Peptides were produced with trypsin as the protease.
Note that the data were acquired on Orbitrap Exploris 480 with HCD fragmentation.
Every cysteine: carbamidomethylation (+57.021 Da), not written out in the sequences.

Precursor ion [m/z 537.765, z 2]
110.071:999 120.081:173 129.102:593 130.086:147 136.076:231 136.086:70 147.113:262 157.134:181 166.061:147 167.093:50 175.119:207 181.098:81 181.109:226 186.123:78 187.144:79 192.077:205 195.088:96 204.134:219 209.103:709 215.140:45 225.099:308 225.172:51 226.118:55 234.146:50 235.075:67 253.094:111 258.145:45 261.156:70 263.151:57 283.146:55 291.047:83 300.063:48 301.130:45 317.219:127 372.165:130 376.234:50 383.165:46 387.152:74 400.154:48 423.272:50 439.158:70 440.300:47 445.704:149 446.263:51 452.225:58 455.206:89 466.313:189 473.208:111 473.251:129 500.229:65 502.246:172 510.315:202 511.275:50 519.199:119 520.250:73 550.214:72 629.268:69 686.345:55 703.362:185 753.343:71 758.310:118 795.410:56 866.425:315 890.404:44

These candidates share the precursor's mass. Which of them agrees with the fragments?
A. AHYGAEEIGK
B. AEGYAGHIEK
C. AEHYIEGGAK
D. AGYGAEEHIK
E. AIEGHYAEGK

A
Counting the matched b and y ions gives 12 for A, 2 for B, 3 for C, 2 for D and 5 for E.

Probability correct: 99%
Peak identities: 110.071 [Imm-H], 209.103 [b2], 129.102 [y1-H2O], 866.425 [y8], 147.113 [y1], 136.076 [Imm-Y], 181.109 [a2], 204.134 [y2], 703.362 [y7], 502.246 [y9++], 130.086 [y1-NH3], 372.165 [b3], 317.219 [y3], 758.310 [b7], 186.123 [y2-H2O], 387.152 [int. GAEE], 629.268 [b6], 500.229 [b5], 446.263 [y4], 301.130 [int. HY]